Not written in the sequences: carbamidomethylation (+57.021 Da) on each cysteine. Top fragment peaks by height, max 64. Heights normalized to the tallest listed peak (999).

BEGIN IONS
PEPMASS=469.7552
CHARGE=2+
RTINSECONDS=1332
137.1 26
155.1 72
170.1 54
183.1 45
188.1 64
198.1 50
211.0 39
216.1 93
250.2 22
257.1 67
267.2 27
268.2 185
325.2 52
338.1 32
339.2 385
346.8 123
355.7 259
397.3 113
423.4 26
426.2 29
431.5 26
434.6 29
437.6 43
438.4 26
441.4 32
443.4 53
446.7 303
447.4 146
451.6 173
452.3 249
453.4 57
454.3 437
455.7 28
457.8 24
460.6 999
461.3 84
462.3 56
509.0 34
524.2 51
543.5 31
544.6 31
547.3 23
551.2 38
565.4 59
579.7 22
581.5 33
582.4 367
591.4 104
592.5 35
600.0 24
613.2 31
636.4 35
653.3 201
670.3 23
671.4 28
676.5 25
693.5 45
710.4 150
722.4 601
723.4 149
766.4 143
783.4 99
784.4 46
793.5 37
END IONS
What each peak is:
y_2-H2O 250.2
y_2 268.2
b_3-H2O 339.2
y_6-H2O^2 346.8
y_6^2 355.7
y_3 397.3
y_4 454.3
p-H2O^2 460.6
b_5-H2O 524.2
y_5-NH3 565.4
y_5 582.4
b_6-H2O 653.3
b_6 671.4
y_6-NH3 693.5
y_6 710.4
b_7-H2O 766.4
b_7 784.4
Best match: EVQQGEIK(+8)
Confidence in the match: secure
PTMs: a heavy SILAC label on K8
Chemical formula: C33[13C]6H67N9[15N]2O15
Calculated mass: 937.4960 Da
Error: -0.2 ppm
Intensity explained: 52%
Backbone bonds with an ion: 6 of 7
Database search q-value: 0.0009
Taxon: Staphylococcus aureus
Order not fixed by the main ion series: E1-V2

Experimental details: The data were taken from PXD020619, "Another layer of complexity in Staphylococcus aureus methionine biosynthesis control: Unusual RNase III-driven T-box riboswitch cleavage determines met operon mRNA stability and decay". Taxonomy: Staphylococcus aureus subsp. aureus str. Newman. Protease: trypsin. Fragmentation by CID. Fragment tolerance: 0.5 m/z.